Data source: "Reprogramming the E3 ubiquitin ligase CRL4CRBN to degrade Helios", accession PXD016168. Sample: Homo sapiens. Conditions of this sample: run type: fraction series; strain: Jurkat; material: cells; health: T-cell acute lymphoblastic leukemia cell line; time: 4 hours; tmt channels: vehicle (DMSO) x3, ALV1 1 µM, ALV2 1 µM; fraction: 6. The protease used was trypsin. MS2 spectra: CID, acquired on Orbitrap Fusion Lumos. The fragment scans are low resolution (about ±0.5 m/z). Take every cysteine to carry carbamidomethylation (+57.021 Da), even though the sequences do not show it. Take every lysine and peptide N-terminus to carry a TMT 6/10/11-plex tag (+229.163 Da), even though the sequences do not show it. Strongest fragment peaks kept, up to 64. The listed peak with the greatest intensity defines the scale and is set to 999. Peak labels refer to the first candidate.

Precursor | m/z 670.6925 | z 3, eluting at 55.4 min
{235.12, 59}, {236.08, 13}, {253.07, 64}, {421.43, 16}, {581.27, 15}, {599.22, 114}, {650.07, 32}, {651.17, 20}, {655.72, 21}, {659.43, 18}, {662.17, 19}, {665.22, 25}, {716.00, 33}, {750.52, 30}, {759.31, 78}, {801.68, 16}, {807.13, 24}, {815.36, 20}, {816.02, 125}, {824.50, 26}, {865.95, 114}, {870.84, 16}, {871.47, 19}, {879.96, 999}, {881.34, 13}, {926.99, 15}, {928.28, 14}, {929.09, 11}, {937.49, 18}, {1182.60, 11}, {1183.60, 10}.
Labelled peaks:
b13²⁺ 879.96
b11²⁺ 759.31
y2 253.07
y2-H2O 235.12
Putative peptide: EVINRPFTNESLQPH - 0.99
Modified residues: only the fixed ones
Chemical formula: C86[13C]4H141N24[15N]O27
Mass error: +1.2 ppm
Explained intensity: 60%
Bond coverage: 2 of 14
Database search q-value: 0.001
From protein: Kinesin-like protein KIF22 (KIF22, Q14807)
Protein positions: 367-381
Organism: Homo sapiens
Termini: one end was not made by the enzyme